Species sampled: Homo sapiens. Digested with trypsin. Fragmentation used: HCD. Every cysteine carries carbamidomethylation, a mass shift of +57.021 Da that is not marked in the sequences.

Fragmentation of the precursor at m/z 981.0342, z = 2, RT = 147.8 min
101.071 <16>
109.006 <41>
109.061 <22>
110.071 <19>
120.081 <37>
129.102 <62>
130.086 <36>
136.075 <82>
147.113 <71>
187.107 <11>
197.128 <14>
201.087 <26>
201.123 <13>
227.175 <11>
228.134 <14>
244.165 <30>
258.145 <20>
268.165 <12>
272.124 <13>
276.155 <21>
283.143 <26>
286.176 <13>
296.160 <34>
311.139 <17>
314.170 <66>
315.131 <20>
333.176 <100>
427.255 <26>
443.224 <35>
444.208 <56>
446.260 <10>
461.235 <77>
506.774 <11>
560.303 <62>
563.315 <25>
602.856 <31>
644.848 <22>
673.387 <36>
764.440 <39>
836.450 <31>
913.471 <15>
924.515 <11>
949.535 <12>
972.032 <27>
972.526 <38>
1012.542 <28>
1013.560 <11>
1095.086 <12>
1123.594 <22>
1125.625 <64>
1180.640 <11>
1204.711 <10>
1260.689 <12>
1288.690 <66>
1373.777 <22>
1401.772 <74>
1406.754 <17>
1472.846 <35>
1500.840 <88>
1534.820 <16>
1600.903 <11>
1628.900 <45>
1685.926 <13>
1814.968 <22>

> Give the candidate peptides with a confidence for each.
[+42.0106]-ASLLQSDRVLYLVQGEK [99%]

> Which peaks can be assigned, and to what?
imm. Q at 101.071, y1-H2O at 129.102, y1-NH3 at 130.086, imm. Y at 136.075, y1 at 147.113, b2 at 201.087, SL internal at 201.123, LL internal at 227.175, VQ internal at 228.134, y2-H2O at 258.145, y2 at 276.155, a3 at 286.176, b3-H2O at 296.160, b3 at 314.170, QGE internal at 315.131, y3 at 333.176, b4 at 427.255, y4-H2O at 443.224, y4-NH3 at 444.208, y4 at 461.235, b9++ at 506.774, y5 at 560.303, b10++ at 563.315, y10++ at 602.856, b11++ at 644.848, y6 at 673.387, y7 at 836.450, b8 at 913.471, y16++ at 924.515, y8 at 949.535, precursor-H2O++ at 972.032, precursor-NH3++ at 972.526, b9 at 1012.542, b10 at 1125.625, y10 at 1204.711, a11 at 1260.689, b11 at 1288.690, a12 at 1373.777, b12 at 1401.772, y12 at 1406.754, a13 at 1472.846, b13 at 1500.840, y13 at 1534.820, a14 at 1600.903, b14 at 1628.900, b15 at 1685.926, b16 at 1814.968

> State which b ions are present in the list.
b2, b3, b4, b8, b9, b10, b11, b12, b13, b14, b15 and b16.

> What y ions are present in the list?
y1, y2, y3, y4, y5, y6, y7, y8, y10, y12, y13 and y16.

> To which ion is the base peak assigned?
The peak at m/z 333.176 is assigned to y3, which represents the last 3 residues (GEK), charge 1+.

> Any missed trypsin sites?
1, C-terminal to R8.